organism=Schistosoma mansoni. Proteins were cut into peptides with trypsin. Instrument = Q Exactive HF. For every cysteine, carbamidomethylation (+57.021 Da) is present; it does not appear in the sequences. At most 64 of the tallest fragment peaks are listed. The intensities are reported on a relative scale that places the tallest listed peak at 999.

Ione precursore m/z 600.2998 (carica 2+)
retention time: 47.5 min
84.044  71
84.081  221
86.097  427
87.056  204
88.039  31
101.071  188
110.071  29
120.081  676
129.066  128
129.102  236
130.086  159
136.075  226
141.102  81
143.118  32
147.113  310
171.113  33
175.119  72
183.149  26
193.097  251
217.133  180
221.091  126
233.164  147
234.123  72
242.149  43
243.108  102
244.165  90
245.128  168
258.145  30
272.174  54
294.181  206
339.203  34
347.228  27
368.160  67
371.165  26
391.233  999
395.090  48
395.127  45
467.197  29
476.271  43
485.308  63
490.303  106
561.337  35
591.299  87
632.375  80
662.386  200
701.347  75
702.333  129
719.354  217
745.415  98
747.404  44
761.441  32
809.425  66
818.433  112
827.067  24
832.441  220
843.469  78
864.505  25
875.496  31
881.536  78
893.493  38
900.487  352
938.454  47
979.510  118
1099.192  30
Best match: GYFIQDESIK
ID confidence: 99%
Other contenders: none in contention
Mods: none; Monoisotopic mass: 1198.5870 Da; Mass error: -1.6 ppm; Share of listed intensity explained: 47%; Backbone bonds with an ion: 7 of 9; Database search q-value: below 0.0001; Neutral mass: 1198.585 Da; Residues whose order the peaks leave open: G1-Y2, S8-I9
Annotated peaks:
y1+: 147.113
y3+: 347.228
y4+: 476.271
y5+: 591.299
y6+: 719.354
y7+: 832.441
y8+: 979.510
b2+: 221.091
b3+: 368.160
y1-H2O+: 129.102
y1-NH3+: 130.086
y6-H2O+: 701.347
y6-NH3+: 702.333
a2+: 193.097
imm(E-H2O): 84.044
imm(K-NH3): 84.081
imm(L/I): 86.097
imm(D): 88.039
imm(Q): 101.071
imm(F): 120.081
imm(Y): 136.075
Apparently also in the isolation window: GANFM(ox)TAVPFK, charge 2, m/z 599.80; its peaks: b2+ 129.066, b3+ 243.108, y2+ 294.181, y3+ 391.233, y4+ 490.303, y5+ 561.337, y6+ 662.386, y7+ 809.425